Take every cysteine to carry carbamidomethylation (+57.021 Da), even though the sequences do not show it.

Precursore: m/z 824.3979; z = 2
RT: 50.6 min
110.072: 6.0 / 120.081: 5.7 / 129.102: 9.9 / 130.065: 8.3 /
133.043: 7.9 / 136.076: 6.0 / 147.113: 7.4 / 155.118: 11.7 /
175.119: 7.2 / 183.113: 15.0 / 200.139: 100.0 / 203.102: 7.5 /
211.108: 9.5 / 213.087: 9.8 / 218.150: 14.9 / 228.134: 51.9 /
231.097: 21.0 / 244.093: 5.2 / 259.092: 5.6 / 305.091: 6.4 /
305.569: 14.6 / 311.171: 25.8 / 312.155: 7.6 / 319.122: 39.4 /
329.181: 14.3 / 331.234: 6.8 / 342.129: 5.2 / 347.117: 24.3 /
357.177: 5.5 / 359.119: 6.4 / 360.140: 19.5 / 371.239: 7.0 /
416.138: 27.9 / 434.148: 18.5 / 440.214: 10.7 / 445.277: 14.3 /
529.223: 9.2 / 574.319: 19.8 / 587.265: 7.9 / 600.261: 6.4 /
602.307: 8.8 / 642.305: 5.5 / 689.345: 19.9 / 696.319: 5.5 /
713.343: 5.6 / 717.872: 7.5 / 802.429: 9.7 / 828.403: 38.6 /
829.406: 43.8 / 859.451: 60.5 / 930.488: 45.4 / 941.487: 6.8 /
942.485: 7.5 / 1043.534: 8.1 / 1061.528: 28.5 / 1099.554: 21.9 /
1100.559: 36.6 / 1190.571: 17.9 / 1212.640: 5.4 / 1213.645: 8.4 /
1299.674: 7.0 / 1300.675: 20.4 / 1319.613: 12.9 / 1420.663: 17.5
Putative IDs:
* NLTEEMAGLDENIAK 0.99
Formula: C68H114N18O27S; Calculated mass: 1646.7822 Da; Bond coverage: 13 of 14; Stretches of unproven order: N1-L2
Labelled peaks: y1-H2O = 129.10, y1 = 147.11, a2 = 200.14, internal TE-CO = 203.10, b2-NH3 = 211.11, internal TE-H2O = 213.09, y2 = 218.15, b2 = 228.13, internal TE = 231.10, internal EN = 244.09, internal EE = 259.09, b3-H2O = 311.17, b3-NH3 = 312.16, b3 = 329.18, y3 = 331.23, internal TEE-H2O = 342.13, internal ENI = 357.18, internal DEN = 359.12, internal TEE = 360.14, b4-H2O = 440.21, y4 = 445.28, y5 = 574.32, b5 = 587.27, y6 = 689.35, y7 = 802.43, y8 = 859.45, y9 = 930.49, y10 = 1061.53, y11 = 1190.57, y12 = 1319.61, y13 = 1420.66

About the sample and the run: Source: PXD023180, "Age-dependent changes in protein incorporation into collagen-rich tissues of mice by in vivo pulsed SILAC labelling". Sample: Mus musculus. Digestion enzyme: trypsin. How were the ions fragmented? By HCD.